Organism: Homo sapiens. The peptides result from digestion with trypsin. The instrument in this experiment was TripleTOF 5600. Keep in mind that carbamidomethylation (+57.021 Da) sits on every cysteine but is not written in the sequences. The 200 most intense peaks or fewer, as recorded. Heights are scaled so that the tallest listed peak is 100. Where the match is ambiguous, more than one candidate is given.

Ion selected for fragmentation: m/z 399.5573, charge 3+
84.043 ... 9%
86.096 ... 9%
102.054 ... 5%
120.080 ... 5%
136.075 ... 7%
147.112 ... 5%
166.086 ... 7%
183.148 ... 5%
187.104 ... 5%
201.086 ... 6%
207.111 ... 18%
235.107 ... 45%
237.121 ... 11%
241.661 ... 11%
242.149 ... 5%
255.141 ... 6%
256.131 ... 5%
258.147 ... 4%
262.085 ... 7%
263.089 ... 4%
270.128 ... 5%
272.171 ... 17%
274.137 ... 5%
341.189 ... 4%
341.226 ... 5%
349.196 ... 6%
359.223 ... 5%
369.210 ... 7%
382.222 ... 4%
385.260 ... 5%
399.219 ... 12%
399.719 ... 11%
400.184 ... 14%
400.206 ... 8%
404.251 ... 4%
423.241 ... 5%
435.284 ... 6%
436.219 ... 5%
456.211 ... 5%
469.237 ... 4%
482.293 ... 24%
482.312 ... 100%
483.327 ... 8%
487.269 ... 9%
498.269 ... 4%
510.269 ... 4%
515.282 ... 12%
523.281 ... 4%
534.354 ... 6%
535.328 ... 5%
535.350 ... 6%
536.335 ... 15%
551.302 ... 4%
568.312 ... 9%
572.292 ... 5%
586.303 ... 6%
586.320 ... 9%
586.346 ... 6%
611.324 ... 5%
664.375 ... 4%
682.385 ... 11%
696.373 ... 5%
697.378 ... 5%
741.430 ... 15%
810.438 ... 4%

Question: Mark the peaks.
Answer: 272.171 is y2 +PR, 385.260 is y3 +L, 482.312 is y4 +P, 241.661 is y4 2+, 682.385 is y6 +AE, 810.438 is y7 +Q, 187.104 is b2 +VS, 274.137 is b3 +S, 515.282 is b5 +LQ, 586.320 is b6 +A, 255.141 is y2-NH3, 664.375 is y6-H2O, 256.131 is b3-H2O, 369.210 is b4-H2O, 568.312 is b6-H2O, 84.043 is imm. E-H2O, 86.096 is imm. L/I, 102.054 is imm. E

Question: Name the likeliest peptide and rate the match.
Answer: VSSLQAEPLPR
Confidence: firm
Close rivals: none found

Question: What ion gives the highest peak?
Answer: m/z 482.312: y4, the last 4 residues (PLPR), charge 1+.

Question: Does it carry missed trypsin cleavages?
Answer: The peptide contains none.

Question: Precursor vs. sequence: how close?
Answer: Computed m/z 399.5593, giving -5.0 ppm error.